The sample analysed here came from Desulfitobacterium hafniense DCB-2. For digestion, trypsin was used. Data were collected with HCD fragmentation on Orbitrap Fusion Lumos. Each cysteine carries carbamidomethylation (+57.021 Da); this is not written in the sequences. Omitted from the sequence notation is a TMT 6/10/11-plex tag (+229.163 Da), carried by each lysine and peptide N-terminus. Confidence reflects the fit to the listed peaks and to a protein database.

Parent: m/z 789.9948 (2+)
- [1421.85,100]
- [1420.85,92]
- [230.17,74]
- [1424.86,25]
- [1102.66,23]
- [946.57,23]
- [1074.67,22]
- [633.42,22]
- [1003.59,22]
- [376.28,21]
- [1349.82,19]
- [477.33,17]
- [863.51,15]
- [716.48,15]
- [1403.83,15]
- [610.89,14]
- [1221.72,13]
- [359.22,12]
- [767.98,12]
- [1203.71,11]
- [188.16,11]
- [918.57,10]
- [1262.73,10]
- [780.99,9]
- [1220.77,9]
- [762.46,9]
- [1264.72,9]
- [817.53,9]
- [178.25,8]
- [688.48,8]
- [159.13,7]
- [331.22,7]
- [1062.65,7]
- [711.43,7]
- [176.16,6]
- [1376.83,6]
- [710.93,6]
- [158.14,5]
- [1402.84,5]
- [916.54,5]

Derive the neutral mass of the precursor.
1577.975 Da, the result of (m/z minus 1.00728) times 2.

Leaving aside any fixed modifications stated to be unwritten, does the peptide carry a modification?
No modification to report.

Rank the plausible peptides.
EKTEGVTK
Estimated probability: 0.99
Also possible: -

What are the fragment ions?
230.17,cleaved tag
331.22,a1
359.22,b1
376.28,y1
477.33,y2
610.89,y7(2+)
633.42,y4
688.48,a2
716.48,b2
762.46,y5
780.99,precursor-H2O(2+)
817.53,b3
863.51,y6
918.57,a4
946.57,b4
1003.59,b5
1074.67,a6
1102.66,b6
1203.71,b7
1220.77,y7

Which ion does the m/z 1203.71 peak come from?
The peak at m/z 1203.71 is b7: the first 7 residues (EKTEGVT), charge 1+.